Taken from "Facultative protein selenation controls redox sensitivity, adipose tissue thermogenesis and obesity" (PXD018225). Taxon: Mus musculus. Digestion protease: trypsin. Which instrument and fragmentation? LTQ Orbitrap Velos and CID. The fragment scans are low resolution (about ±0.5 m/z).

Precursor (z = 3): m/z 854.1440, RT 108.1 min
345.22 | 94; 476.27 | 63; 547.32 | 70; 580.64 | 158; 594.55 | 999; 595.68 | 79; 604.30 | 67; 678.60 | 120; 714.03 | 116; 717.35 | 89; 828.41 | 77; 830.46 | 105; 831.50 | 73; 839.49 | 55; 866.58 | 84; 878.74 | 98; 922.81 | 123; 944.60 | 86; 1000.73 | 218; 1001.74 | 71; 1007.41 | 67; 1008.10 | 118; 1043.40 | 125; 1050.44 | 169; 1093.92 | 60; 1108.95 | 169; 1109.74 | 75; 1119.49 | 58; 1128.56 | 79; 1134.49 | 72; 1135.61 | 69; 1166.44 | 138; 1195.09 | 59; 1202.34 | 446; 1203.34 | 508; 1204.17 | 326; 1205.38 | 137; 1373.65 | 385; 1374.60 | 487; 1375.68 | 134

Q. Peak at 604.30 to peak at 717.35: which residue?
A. The spacing comes out at 113.05. That corresponds to leucine or isoleucine (L/I), residue mass 113.08.

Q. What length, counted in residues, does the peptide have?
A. Residues: 19.

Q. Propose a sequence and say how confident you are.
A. [TMT6plex]-DMAGLLK[TMT6plex]PAAC[Nethylmaleimide]TMLVSSLR, 99%

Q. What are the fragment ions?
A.
b1: 345.22
b2: 476.27
b3: 547.32
b7^2: 594.55
b4: 604.30
b9^2: 678.60
b10^2: 714.03
b5: 717.35
b11^2: 828.41
b6: 830.46
b12^2: 878.74
y14^2: 922.81
b14^2: 1000.73
y16^2: 1007.41
y17^2: 1043.40
b15^2: 1050.44
y18^2: 1108.95
y9: 1134.49
y12: 1373.65

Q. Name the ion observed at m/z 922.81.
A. The ion observed at m/z 922.81 is y14^2. It represents the last 14 residues (LKPAACTMLVSSLR), charge 2+.

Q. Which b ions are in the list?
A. b1, b2, b3, b4, b5, b6, b7, b9, b10, b11, b12, b14 and b15.